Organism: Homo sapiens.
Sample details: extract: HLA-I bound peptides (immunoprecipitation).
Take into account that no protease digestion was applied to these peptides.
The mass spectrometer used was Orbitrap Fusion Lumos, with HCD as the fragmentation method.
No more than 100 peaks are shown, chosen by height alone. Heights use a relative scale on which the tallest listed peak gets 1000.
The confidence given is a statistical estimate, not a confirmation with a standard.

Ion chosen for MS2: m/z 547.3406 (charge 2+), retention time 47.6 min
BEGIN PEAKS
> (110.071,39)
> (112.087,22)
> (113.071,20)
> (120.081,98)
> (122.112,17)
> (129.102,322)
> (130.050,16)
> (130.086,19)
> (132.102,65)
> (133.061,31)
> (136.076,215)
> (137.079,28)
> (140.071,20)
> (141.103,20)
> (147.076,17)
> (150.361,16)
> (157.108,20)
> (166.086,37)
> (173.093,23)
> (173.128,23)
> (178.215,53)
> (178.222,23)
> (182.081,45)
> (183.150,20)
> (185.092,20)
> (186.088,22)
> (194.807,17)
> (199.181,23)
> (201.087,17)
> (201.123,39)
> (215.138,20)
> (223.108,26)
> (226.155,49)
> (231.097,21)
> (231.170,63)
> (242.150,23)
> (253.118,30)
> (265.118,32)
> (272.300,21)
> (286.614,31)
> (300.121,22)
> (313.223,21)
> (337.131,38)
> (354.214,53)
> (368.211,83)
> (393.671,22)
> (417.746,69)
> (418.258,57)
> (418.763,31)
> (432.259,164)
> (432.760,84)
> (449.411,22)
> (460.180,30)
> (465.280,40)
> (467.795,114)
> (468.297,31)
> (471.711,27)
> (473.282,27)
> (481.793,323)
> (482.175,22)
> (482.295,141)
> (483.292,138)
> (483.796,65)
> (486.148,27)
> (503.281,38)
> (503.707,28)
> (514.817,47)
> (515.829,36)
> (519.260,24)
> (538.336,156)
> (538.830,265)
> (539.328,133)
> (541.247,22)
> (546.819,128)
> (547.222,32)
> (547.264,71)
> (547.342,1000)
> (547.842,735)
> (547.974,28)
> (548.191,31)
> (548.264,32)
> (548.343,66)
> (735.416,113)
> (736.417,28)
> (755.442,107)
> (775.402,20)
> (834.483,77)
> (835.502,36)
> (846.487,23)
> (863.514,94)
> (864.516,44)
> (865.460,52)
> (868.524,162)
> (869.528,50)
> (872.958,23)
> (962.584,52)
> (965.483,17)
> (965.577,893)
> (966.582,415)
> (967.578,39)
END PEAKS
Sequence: KPIDRGPVVL (confidence 99%)
PTMs: none; Elemental formula: C50H88N14O13; Calculated mass: 1092.6655 Da; Bonds covered: 5 of 9; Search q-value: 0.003; From protein: V-type proton ATPase subunit B, brain isoform (ATP6V1B2, P21281); Residues: 137-146; Species: Homo sapiens; Measured neutral mass: 1092.667 Da
Ion assignments: 112.087: immonium R-NH3; 132.102: y1; 226.155: b2; 231.170: y2; 432.259: b8 2+; 432.760: b8 2+ isotope; 473.282: b9-NH3 2+; 481.793: b9 2+; 482.295: b9 2+ isotope; 538.336: parent-H2O 2+; 538.830: parent-NH3 2+; 539.328: parent-NH3 2+ isotope; 547.342: parent 2+; 547.842: parent 2+ isotope; 755.442: y7; 846.487: b8-NH3; 863.514: b8; 864.516: b8 isotope; 868.524: y8; 869.528: y8 isotope; 962.584: b9; 965.577: y9; 966.582: y9 isotope; 967.578: y9 2nd isotope